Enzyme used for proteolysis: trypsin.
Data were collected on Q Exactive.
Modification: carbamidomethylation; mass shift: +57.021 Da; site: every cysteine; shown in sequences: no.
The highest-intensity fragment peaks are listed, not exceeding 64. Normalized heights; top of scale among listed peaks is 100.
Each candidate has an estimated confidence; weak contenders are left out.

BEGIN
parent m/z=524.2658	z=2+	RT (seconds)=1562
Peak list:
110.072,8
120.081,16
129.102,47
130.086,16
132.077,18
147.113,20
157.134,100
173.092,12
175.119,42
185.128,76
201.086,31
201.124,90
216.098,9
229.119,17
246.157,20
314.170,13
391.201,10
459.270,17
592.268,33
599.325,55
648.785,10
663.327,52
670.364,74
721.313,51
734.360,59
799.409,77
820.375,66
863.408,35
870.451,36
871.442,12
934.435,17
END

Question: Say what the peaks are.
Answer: y1 +R 175.119, y2 +A 246.157, y4 +NV 459.270, y6 +GM[Oxidation] 663.327, y7 +A 734.360, y8 +E 863.408, y9 +A 934.435, b2 +LA 185.128, b3 +E 314.170, y6-CH4SO 599.325, y7-CH4SO 670.364, y8-CH4SO 799.409, a2 157.134

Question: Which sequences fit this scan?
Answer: LAEAGM[Oxidation]NVAR, 99%